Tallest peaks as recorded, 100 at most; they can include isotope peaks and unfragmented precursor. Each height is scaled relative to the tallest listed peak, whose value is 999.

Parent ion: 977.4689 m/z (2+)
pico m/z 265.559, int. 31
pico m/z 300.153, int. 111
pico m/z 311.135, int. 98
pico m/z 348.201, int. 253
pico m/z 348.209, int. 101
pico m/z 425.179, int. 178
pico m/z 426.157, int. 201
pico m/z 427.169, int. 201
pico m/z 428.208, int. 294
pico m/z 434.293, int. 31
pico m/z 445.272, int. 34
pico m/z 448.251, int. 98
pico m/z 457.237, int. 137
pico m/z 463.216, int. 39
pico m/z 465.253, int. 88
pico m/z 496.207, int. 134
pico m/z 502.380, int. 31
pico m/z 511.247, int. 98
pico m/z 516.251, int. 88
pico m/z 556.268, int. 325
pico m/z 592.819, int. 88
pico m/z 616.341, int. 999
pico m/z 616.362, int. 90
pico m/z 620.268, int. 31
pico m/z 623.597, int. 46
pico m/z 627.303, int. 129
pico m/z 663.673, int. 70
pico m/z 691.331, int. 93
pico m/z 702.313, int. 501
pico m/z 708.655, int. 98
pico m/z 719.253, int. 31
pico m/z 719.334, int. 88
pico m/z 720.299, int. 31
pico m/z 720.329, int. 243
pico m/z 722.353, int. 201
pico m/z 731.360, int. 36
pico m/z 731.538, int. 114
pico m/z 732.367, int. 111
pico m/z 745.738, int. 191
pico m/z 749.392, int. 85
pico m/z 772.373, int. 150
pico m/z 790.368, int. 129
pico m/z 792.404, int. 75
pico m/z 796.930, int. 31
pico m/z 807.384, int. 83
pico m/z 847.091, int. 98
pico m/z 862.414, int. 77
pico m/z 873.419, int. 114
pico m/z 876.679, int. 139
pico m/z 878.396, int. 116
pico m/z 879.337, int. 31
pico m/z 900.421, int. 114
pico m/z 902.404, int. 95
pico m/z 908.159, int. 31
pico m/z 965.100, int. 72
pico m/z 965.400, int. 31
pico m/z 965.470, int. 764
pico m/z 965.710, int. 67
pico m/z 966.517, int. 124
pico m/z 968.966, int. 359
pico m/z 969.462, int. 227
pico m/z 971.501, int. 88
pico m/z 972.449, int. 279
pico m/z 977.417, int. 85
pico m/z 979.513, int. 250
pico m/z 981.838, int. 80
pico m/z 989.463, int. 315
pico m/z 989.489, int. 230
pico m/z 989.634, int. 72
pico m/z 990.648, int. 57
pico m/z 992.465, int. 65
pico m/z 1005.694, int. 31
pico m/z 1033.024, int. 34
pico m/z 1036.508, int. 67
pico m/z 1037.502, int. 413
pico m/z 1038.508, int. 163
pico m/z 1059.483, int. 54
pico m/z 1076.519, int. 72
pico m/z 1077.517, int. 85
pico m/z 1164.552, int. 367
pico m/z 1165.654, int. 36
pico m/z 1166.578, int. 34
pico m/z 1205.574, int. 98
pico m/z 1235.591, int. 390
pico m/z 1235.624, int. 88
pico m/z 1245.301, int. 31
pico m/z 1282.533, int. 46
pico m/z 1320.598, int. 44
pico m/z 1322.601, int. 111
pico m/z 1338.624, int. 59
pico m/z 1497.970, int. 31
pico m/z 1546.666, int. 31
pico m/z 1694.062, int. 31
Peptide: QAQDLYAQASFDPATATR
Estimated probability: 99%
Modified residues: none; Calculated mass: 1952.9228 Da; Precursor error: +0.2 ppm; Bond coverage: 9 of 17; Precursor neutral mass: 1952.923 Da; Stretches of unproven order: Q1-L5, P13-A14, T15-R18
Interpreted peaks:
311.135	b3-NH3+
425.179	b4-H2O+
426.157	b4-NH3+
448.251	y4+
463.216	internal DLYA
556.268	b5+
616.341	y6+
691.331	y13-NH3++
702.313	b6-NH3+
719.334	b6+
731.360	y7+
772.373	b7-H2O+
790.368	b7+
900.421	b8-H2O+
965.470	y9+
968.966	precursor-NH3++
969.462	precursor-NH3++ isotope
972.449	b9-NH3+
989.463	b9+
1036.508	y10+
1059.483	b10-NH3+
1076.519	b10+
1077.517	b10+ isotope
1164.552	y11+
1205.574	b11-H2O+
1235.591	y12+
1320.598	b12-H2O+

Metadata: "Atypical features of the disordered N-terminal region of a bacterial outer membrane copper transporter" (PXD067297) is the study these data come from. Species of origin: Caulobacter vibrioides NA1000. Conditions of this sample: strain: NA1000; medium: PYE. Cleavage enzyme: trypsin. Note that the instrument was timsTOF Pro.